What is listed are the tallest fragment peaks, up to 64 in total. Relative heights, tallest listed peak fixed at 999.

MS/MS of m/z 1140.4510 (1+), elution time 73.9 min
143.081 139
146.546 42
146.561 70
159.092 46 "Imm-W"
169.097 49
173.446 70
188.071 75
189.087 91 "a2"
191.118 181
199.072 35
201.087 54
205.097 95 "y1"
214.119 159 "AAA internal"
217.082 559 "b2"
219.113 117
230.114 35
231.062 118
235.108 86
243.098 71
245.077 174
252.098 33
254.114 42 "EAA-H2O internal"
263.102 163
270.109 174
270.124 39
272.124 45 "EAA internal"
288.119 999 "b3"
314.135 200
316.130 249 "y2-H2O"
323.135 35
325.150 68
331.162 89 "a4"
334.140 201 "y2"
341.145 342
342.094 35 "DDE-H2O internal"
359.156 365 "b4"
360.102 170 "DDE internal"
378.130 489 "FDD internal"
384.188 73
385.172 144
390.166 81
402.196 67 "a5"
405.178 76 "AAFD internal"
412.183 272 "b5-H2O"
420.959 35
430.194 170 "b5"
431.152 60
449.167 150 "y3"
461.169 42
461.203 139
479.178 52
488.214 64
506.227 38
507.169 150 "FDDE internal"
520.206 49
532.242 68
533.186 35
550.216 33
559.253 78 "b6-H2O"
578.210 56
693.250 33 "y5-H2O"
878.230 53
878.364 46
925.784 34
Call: SEAAAFDDEW
Posterior probability: 99%
Also possible: none found
PTMs: none
Molecular formula: C50H65N11O20
Precursor mass error: +2.6 ppm
Explained intensity: 57%
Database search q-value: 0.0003
Organism: Homo sapiens
Measured neutral mass: 1139.444 Da
Stretches of unproven order: S1-E2, F6-D7

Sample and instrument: The sample comes from Homo sapiens. Proteolytic digestion was not part of the sample preparation. Source instrument: Orbitrap Fusion.